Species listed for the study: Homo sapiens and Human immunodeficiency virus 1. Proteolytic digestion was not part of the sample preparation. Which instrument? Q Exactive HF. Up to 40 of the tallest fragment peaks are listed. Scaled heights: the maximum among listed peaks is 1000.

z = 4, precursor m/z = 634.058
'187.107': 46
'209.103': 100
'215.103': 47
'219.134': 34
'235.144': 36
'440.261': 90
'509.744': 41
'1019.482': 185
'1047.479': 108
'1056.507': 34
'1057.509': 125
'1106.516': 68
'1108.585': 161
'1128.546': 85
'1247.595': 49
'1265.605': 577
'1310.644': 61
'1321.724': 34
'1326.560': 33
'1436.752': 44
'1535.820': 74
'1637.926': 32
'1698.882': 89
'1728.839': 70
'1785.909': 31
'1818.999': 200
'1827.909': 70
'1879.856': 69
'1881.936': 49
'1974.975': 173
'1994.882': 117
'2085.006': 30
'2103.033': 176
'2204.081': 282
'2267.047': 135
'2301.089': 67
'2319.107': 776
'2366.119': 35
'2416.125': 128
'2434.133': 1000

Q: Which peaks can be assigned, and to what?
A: y2 +AP at 187.107 | y4 +PR at 440.261 | y11 at 1108.585 | y13 +SD at 1310.644 | y16 +RFD at 1728.839 | y17 +V at 1827.909 | y18 +F at 1974.975 | y19 +Q at 2103.033 | y20 +T at 2204.081 | y21 +D at 2319.107 | y22 +D at 2434.133 | b2 +VD at 215.103 | b19++ at 1047.479 | y19-H2O at 2085.006 | y21-H2O at 2301.089 | y22-H2O at 2416.125

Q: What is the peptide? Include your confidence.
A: VDDTQFVRFDSDAASPRGEPRAP
Confidence: very high, 99%
Alternatives: n/a
Another precursor seems to contribute: NSYVDYKIFLHTNSKA, charge 3, m/z 633.99; its peaks: y11 at 1321.724 | y12 at 1436.752 | y13 at 1535.820 | y14 at 1698.882 | y15 at 1785.909